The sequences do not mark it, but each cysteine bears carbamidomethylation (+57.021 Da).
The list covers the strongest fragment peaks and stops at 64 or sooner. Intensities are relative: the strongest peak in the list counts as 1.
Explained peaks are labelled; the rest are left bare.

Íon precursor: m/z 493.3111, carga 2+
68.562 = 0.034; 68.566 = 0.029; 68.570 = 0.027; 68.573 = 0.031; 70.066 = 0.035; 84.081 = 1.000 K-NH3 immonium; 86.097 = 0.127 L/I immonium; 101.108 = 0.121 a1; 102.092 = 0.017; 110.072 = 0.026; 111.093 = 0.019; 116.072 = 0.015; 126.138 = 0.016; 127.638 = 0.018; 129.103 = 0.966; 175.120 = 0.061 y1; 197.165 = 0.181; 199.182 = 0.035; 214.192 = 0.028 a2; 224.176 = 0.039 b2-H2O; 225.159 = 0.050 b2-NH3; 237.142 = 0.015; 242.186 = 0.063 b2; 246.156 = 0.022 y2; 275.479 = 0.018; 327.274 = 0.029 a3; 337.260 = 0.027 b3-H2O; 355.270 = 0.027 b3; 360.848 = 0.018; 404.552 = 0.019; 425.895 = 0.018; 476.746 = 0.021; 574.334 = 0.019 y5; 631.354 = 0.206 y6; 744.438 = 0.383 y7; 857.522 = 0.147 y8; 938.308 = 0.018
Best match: KLLGTQVAR
Confidence: 0.99
Modifications: none | Monoisotopic mass: 984.6080 Da | Bond coverage: 6 of 8 | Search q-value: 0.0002 | Source protein: Uncharacterized protein (LtaPh_2005600, A0A640KEI6) | Neutral mass: 984.608 Da

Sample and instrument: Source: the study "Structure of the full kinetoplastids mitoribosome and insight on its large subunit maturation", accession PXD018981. Species listed for the study: Leishmania tarentolae and Trypanosoma cruzi cruzi. Peptides were generated by digestion with trypsin. Acquired on Q Exactive.